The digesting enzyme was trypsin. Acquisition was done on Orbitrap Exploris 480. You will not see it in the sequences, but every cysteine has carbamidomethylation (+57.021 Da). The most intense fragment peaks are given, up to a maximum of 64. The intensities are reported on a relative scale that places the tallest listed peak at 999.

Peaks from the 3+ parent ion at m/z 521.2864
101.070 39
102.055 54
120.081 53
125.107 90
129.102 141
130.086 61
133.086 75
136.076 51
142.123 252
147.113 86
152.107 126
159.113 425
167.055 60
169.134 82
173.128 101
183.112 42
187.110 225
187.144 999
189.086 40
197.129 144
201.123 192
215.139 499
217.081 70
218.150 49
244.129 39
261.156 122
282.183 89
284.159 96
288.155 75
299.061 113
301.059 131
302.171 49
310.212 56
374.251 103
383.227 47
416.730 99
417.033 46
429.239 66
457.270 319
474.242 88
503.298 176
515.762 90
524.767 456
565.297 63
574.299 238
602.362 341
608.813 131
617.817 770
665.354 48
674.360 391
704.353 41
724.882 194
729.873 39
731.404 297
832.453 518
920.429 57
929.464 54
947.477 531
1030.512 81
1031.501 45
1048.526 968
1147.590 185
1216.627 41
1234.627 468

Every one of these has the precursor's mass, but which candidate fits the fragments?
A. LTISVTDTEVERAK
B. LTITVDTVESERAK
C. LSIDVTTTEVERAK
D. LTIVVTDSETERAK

Best fit: A

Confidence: very high, 99%
What each peak is: y1 +K 147.11, y2 +A 218.15, y3 +R 374.25, y4 +E 503.30, y5 +V 602.36, y6 +E 731.40, y7 +T 832.45, y7^2+ 416.73, y8 +D 947.48, y8^2+ 474.24, y9 +T 1048.53, y9^2+ 524.77, y10 +V 1147.59, y10^2+ 574.30, y11 +S 1234.63, y11^2+ 617.82, y12^2+ +I 674.36, y13^2+ +T 724.88, b2 +LT 215.14, y1-H2O 129.10, y1-NH3 130.09, y2-NH3 201.12, y8-H2O 929.46, y9-H2O 1030.51, y9-NH3 1031.50, y9-H2O^2+ 515.76, y10-H2O^2+ 565.30, y11-H2O 1216.63, y11-H2O^2+ 608.81, y12-H2O^2+ 665.35, b2-H2O 197.13, b3-H2O 310.21, a2 187.14, int. TD-CO 189.09, int. TD 217.08, int. TIS-H2O 284.16, int. SVT 288.16, int. TIS 302.17, Imm-E 102.06